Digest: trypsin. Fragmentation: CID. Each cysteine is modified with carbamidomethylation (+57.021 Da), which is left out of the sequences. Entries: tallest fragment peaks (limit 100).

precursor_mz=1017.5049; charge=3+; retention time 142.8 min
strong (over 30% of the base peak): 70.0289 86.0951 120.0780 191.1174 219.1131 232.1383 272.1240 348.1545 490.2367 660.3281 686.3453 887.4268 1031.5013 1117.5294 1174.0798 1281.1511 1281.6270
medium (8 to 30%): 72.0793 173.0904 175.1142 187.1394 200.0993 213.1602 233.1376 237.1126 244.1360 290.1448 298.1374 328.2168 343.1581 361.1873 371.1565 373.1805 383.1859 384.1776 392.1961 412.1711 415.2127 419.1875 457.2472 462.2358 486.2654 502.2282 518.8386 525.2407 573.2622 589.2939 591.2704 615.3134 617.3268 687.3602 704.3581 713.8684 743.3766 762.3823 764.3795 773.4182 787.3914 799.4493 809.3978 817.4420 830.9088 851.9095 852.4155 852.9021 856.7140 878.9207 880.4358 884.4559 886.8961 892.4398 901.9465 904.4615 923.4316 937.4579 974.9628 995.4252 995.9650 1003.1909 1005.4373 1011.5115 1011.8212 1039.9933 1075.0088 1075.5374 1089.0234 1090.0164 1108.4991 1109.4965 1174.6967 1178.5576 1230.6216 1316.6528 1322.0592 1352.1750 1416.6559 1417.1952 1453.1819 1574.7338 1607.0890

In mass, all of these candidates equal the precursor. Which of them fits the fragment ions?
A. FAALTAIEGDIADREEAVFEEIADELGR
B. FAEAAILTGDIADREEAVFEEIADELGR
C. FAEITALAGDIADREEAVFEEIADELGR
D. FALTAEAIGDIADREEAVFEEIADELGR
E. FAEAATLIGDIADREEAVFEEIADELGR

Answer: E
b and y ion matches: 16 for A, 21 for B, 17 for C, 17 for D and 25 for E.

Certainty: 0.99
Fragment annotation: 72.0793 imm V, 86.0951 imm L/I, 120.0780 imm F, 173.0904 AT internal, 191.1174 a2, 219.1131 b2, 232.1383 y2, 272.1240 AEA internal, 343.1581 AEAA internal, 348.1545 b3, 419.1875 b4, 457.2472 y4-NH3, 462.2358 a5, 490.2367 b5, 573.2622 b6-H2O, 589.2939 y5, 591.2704 b6, 660.3281 y6, 686.3453 b7-H2O, 704.3581 b7, 713.8684 b14-H2O 2+, 773.4182 y7, 787.3914 b15 2+, 799.4493 b8-H2O, 817.4420 b8, 851.9095 b16 2+, 852.4155 b16 2+ M+1, 878.9207 b17-NH3 2+, 884.4559 y8-H2O, 887.4268 b17 2+, 974.9628 y17 2+, 1011.5115 p-H2O 3+, 1011.8212 p-NH3 3+, 1031.5013 y9, 1075.0088 b20 2+, 1089.0234 y19 2+, 1117.5294 y20 2+, 1174.0798 y21 2+, 1178.5576 y10, 1230.6216 y22 2+, 1281.1511 y23 2+, 1316.6528 y24 2+, 1352.1750 y25 2+